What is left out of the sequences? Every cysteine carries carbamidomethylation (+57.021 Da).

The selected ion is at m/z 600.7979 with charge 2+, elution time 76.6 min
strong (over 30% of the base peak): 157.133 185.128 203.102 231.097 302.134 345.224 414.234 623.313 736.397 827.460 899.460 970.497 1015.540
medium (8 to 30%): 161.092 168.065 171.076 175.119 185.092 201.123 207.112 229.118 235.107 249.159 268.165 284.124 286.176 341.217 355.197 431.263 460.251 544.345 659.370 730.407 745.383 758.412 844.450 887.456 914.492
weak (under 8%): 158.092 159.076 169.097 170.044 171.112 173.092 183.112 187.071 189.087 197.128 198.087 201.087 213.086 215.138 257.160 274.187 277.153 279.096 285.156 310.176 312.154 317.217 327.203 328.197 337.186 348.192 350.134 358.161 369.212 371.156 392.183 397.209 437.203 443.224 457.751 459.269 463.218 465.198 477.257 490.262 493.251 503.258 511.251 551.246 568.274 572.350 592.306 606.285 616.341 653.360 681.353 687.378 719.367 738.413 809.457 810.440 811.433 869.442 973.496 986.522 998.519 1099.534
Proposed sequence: TEAYIYDAVR
Confidence: very strong, 99%
Close rivals: none close
Modifications: none
Formula: C54H81N13O18
Calculated monoisotopic mass: 1199.5823 Da
Mass error: -0.8 ppm
Explained intensity: 53%
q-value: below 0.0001
Protein match: Acetyl-CoA acyltransferase/thiolase (SPO2918, Q5LPD0)
Protein positions: 2-11
Measured neutral mass: 1199.581 Da
Fragment ions: {"b2": 231.097, "y8": 970.497, "a2": 203.102, "y5": 623.313, "y6": 736.397, "b3": 302.134, "y7": 899.460, "y3": 345.224, "y1": 175.119, "b3-H2O": 284.124, "y4": 460.251, "internal-AY-CO": 207.112, "internal-AY": 235.107, "internal-YI-CO": 249.159, "a4": 437.203, "internal-YDA": 350.134, "b4": 465.198, "b2-H2O": 213.086, "y2-NH3": 257.160, "internal-DA-CO": 159.076, "internal-YI": 277.153, "y3-NH3": 328.197, "internal-DA": 187.071, "y1-NH3": 158.092, "internal-EA": 201.087, "internal-YD": 279.096, "internal-AYIY": 511.251, "internal-IYD": 392.183, "y2": 274.187, "y9": 1099.534, "y5-NH3": 606.285, "internal-AYI": 348.192, "y4-NH3": 443.224, "y6-NH3": 719.367, "internal-AV": 171.112, "internal-IYDA": 463.218, "internal-EA-CO": 173.092}
Another precursor seems to contribute: AITSPADLNGLK (2+), giving b2 185.128, b3 286.176, y3 317.217, y4 431.263, y5 544.345, y6 659.370, y7 730.407, y8 827.460, y9 914.492, y10 1015.540

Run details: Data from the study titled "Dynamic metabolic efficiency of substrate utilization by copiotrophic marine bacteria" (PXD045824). Organisms in this study: Alteromonas macleodii and Ruegeria pomeroyi DSS-3. Sample details: strain: DSS-3; material: cells; medium: acetate. Proteolysis was carried out with trypsin. The spectra were recorded on Orbitrap Fusion.